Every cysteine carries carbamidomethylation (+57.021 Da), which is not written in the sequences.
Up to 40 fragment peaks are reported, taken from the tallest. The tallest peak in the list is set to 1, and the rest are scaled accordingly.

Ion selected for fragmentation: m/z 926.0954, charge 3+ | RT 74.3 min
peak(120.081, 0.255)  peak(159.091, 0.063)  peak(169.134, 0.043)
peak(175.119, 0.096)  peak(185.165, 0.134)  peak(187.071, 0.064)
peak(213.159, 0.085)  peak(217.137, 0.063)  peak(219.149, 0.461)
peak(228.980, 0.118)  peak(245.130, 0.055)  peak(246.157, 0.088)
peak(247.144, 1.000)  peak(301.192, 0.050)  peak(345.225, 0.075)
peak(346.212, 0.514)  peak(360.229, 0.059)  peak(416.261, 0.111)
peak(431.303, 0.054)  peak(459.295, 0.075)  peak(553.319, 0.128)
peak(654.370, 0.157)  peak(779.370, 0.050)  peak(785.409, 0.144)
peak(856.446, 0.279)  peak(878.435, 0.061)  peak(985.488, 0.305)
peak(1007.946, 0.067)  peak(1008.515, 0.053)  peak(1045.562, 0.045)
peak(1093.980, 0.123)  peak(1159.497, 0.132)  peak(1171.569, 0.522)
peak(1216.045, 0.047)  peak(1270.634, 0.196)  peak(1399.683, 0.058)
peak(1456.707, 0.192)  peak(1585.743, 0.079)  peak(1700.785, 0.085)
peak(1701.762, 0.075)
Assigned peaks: b2 (247.14) | y10 (1171.57) | b3 (346.21) | a2 (219.15) | y9 (985.49) | y8 (856.45) | Imm-F (120.08) | y11 (1270.63) | y13 (1456.71) | y6 (654.37) | y7 (785.41) | internal-VI-CO (185.17) | y21^2 (1159.50) | y5 (553.32) | y20^2 (1093.98) | y4 (416.26) | y1 (175.12) | y2 (246.16) | internal-VI (213.16) | y15 (1700.79) | y14 (1585.74) | b4 (459.30) | y3 (345.23) | y18^2 (1007.95) | internal-GE (187.07) | internal-IM-CO (217.14) | Imm-W (159.09) | internal-FVI (360.23) | y12 (1399.68) | internal-IM (245.13) | a4 (431.30) | y22^2 (1216.05)
ID: VFVIMGDGEQDEGEVWEAMTHAVAR
Reliability: 99%
Monoisotopic mass: 2775.2633 Da
Error: +0.4 ppm
Cleavages seen: 20 of 24
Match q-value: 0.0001
Precursor neutral mass: 2775.264 Da

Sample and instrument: Sample details: organism: Metallosphaera javensis; material: whole cells; treatment: none (host monoculture). enzyme=trypsin. Measured on Orbitrap Exploris 480 (HCD).